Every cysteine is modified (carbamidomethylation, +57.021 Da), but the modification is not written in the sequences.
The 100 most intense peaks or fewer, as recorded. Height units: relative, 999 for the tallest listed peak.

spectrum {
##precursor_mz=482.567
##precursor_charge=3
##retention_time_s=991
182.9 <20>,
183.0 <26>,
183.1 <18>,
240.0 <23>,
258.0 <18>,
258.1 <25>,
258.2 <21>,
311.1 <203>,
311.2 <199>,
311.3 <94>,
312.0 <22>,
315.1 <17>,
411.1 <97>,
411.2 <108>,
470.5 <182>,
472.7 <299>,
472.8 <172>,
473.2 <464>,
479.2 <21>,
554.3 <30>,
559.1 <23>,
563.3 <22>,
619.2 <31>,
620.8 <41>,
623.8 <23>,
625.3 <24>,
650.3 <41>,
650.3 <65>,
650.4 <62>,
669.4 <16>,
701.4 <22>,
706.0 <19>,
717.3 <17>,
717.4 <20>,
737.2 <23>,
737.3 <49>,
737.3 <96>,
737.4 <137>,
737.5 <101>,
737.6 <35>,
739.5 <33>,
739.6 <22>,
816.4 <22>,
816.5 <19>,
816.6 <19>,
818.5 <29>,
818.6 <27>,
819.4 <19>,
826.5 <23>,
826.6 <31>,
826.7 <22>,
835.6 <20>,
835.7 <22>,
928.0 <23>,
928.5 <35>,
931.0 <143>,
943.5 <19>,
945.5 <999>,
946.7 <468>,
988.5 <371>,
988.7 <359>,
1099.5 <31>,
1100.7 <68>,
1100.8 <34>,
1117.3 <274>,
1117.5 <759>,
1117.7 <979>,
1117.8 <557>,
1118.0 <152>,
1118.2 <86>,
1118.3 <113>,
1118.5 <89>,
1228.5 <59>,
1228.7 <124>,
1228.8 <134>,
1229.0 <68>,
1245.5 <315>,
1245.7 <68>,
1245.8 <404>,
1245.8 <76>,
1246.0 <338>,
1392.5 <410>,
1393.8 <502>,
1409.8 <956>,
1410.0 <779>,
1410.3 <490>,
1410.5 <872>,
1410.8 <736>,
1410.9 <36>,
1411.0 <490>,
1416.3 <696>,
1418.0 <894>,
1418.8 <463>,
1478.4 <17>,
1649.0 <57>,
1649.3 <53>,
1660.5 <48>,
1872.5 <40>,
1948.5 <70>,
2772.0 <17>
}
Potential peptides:
1. EAQENAANDEVKK [fairly confident]
Monoisotopic mass: 1444.6794 Da | Share of listed intensity explained: 14% | Bond coverage: 4 of 12 | Protein: Chaperone protein DnaK (dnaK, Q6MT06) | Protein positions: 490-502
Ion assignments: 988.5 y9+, 1117.7 y10+, 1245.8 y11+, 623.8 y11++, 943.5 b9+, 472.7 b9++, 258.2 y2-NH3+, 1100.7 y10-NH3+, 1228.7 y11-NH3+, 311.1 b3-H2O+, 554.3 b5-H2O+, 625.3 b6-H2O+

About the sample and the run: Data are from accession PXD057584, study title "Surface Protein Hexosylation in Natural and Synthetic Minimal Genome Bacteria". Organisms in this study: Mycoplasmoides genitalium G37 and Mycoplasma mycoides subsp. capri str. GM12. Experimental condition: strain: JCVI-Syn3A; material: membrane-enriched cell fraction; genotype: synthetic minimal genome; medium: SP4 medium with 3 mg/mL maltose; time: stationary phase; extract: trypsin/Lys-C digest, C18 cleanup. Protein digestion was performed with trypsin. Instrument: LTQ Orbitrap Velos Pro. Expect fragment mass errors of up to 0.5 m/z.